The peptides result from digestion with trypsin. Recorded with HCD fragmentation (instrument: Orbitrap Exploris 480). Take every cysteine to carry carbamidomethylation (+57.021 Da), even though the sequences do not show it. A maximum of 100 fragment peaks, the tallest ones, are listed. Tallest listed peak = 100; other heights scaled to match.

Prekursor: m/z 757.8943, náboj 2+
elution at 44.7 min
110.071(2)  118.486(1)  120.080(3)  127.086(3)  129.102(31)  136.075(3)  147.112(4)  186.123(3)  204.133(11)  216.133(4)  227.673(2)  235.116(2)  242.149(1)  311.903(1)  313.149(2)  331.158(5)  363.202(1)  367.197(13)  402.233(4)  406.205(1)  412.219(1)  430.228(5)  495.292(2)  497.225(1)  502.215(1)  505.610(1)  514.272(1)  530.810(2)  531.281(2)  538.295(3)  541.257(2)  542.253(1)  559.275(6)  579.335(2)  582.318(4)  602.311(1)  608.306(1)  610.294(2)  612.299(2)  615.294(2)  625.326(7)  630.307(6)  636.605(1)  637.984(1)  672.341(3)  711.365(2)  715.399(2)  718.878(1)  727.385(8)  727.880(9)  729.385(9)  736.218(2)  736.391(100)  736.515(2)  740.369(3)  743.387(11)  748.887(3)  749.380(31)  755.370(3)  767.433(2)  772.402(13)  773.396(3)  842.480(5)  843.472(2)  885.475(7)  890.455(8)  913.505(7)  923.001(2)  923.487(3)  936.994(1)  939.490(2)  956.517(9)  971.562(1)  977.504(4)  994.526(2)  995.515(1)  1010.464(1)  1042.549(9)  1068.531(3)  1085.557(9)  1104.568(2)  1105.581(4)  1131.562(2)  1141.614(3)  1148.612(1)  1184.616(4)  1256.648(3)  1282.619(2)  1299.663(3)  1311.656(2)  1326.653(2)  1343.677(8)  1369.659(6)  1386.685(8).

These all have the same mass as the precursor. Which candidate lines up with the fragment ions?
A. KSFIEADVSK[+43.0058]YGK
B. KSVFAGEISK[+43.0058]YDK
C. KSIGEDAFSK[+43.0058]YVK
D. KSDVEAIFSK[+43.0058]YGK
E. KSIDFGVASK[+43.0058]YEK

Choice D (KSDVEAIFSK[+43.0058]YGK). Number of matched b and y ions: 13 for A, 4 for B, 6 for C, 22 for D and 4 for E.

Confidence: highly likely, 90%
Explained peaks: 147.112 = y1, 204.133 = y2, 367.197 = y3, 538.295 = y4, 625.326 = y5, 772.402 = y6, 885.475 = y7, 956.517 = y8, 1085.557 = y9, 1184.616 = y10, 1299.663 = y11, 1386.685 = y12, 216.133 = b2, 331.158 = b3, 430.228 = b4, 559.275 = b5, 630.307 = b6, 743.387 = b7, 890.455 = b8, 977.504 = b9, 1148.612 = b10, 1311.656 = b11, 129.102 = y1-H2O, 186.123 = y2-H2O, 608.306 = y5-NH3, 755.370 = y6-NH3, 939.490 = y8-NH3, 1068.531 = y9-NH3, 1282.619 = y11-NH3, 1369.659 = y12-NH3, 313.149 = b3-H2O, 412.219 = b4-H2O, 541.257 = b5-H2O, 542.253 = b5-NH3, 612.299 = b6-H2O, 363.202 = b7-H2O^2, 1131.562 = b10-NH3, 402.233 = a4, 602.311 = a6, 715.399 = a7, 748.887 = precursor-H2O^2, 749.380 = precursor-NH3^2, 406.205 = int(FSK[+43.0058]), 120.080 = immonium F, 136.075 = immonium Y